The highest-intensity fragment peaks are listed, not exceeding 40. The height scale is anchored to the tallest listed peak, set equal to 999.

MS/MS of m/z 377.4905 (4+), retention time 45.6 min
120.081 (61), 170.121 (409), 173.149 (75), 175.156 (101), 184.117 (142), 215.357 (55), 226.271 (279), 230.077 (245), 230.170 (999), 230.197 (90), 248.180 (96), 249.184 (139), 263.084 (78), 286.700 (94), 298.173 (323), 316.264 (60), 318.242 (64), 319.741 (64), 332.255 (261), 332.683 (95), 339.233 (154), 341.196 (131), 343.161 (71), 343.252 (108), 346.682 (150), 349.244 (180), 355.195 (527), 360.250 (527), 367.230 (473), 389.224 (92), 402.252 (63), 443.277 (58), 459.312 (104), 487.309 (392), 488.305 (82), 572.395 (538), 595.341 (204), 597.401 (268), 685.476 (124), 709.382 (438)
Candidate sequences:
1. (+229.16)-HLDNLLLT(-18.01)K(+229.16) (0.90)
PTMs: a TMT 6/10/11-plex tag on the N-terminus, dehydration on T8 and a TMT 6/10/11-plex tag on K9
Monoisotopic mass: 1505.9335 Da
Precursor mass error: -0.4 ppm
Cleavages seen: 6 of 8
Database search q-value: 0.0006
Order not fixed by the main ion series: L2-D3, T8-K9
Interpreted peaks:
120.081 61 ?
170.121 409 ?
173.149 75 ?
175.156 101 ?
184.117 142 b1^2
215.357 55 ?
226.271 279 ?
230.077 245 ?
230.170 999 tag ion
230.197 90 ?
248.180 96 ?
249.184 139 ?
263.084 78 ?
286.700 94 y3^2
298.173 323 b3^2
316.264 60 ?
318.242 64 ?
319.741 64 ?
332.255 261 ?
332.683 95 ?
339.233 154 a1
341.196 131 ?
343.161 71 int LDN
343.252 108 ?
346.682 150 b4-NH3^2
349.244 180 ?
355.195 527 b4^2
360.250 527 ?
367.230 473 b1
389.224 92 ?
402.252 63 ?
443.277 58 ?
459.312 104 y2
487.309 392 ?
488.305 82 ?
572.395 538 y3
595.341 204 b3
597.401 268 ?
685.476 124 y4
709.382 438 b4

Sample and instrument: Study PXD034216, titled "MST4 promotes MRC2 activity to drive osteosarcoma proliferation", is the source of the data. Sample organism: Homo sapiens. Sample details: strain: SaOS-2; material: osteosarcoma cells; tmt mix: MST4 overexpression and empty vector control, three replicates each. Digestion of the proteins employed trypsin. MS2 spectra: HCD, acquired on Orbitrap Fusion.